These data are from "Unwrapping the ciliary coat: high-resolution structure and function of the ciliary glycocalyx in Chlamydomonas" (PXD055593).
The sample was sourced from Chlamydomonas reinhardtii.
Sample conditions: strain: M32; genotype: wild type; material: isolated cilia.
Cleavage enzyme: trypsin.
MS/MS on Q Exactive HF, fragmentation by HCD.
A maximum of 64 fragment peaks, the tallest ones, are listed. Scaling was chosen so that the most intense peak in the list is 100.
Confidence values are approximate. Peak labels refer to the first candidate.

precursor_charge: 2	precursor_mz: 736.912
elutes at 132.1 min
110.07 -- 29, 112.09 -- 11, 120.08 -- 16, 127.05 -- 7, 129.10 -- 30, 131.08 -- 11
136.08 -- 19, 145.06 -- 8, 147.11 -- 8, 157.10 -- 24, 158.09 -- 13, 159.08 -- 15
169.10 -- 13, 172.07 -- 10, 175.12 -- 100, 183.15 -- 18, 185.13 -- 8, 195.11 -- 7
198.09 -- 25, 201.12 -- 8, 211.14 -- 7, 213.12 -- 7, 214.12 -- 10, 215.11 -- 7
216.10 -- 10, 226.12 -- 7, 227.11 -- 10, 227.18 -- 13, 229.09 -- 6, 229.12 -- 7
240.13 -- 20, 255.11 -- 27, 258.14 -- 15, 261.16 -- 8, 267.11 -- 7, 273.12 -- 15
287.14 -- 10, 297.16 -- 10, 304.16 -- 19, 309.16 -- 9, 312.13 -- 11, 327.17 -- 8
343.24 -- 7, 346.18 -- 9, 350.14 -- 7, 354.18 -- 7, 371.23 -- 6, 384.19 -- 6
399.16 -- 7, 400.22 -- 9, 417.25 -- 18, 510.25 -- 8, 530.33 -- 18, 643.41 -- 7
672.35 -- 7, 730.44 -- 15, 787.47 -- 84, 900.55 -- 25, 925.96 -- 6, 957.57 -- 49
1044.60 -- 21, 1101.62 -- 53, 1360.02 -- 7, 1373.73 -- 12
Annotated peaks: 175.12 [y1], 304.16 [y2], 417.25 [y3], 530.33 [y4], 643.41 [y5], 730.44 [y6], 787.47 [y7], 900.55 [y8], 957.57 [y9], 1044.60 [y10], 1101.62 [y11], 1373.73 [y15], 157.10 [b2], 214.12 [b3], 158.09 [y1-NH3], 287.14 [y2-NH3], 400.22 [y3-NH3], 354.18 [b5-H2O], 129.10 [a2], 127.05 [GS-H2O internal], 131.08 [GT-CO internal], 145.06 [GS internal], 159.08 [GT internal], 172.07 [GGG internal], 198.09 [GGT-H2O internal], 201.12 [SL internal], 216.10 [GGT internal], 227.18 [LL internal], 240.13 [SGL-H2O internal], 258.14 [SGL internal], 273.12 [GGGT internal], 371.23 [LGSL internal], 112.09 [imm. R-NH3]
Suggested sequence: VGGGTGSGLGSLLLER (confidence 0.99)
Mods: none | Molecular formula: C62H109N19O22 | Share of listed intensity explained: 69% | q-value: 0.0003 | Specificity: one end was not made by the enzyme